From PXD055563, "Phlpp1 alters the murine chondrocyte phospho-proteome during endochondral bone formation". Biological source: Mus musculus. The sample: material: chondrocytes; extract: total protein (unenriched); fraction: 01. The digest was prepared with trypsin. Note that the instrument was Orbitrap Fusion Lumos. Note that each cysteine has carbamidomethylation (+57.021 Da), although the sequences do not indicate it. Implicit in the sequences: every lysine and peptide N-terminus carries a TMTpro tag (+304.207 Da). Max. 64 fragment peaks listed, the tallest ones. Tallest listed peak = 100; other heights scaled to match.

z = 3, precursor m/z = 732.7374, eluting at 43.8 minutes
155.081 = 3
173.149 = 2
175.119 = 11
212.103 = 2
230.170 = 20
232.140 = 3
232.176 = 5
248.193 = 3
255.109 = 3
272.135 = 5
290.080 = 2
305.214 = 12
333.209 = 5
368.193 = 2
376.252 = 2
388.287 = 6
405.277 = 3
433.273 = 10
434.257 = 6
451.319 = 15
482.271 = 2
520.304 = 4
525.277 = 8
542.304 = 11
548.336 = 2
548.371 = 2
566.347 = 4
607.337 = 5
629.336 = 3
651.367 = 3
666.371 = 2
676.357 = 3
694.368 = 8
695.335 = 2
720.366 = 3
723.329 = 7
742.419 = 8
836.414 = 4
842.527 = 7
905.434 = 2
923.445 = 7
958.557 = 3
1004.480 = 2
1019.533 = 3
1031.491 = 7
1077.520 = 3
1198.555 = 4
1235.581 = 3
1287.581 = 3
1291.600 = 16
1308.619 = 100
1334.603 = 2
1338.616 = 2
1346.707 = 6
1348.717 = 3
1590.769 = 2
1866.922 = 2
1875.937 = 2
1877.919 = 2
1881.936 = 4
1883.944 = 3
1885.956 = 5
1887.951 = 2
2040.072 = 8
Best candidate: QSSSPYEDKDK (90%)
Elemental formula: C77[13C]21H157N17[15N]6O32
Matched intensity: 18%
Cleavages seen: 7 of 10
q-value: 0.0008
Protein match: Serine/arginine repetitive matrix protein 2 (Srrm2, Q8BTI8)
Protein's organism: Mus musculus
Measured neutral mass: 2195.190 Da
Order not shown by the fragments: P5-D8
Fragment annotation: 451.319 is y1, 566.347 is y2, 433.273 is b1, 520.304 is b2, 607.337 is b3, 694.368 is b4, 1198.555 is b8, 548.336 is y2-H2O, 676.357 is b4-H2O, 405.277 is a1, 666.371 is a4, 305.214 is intact tag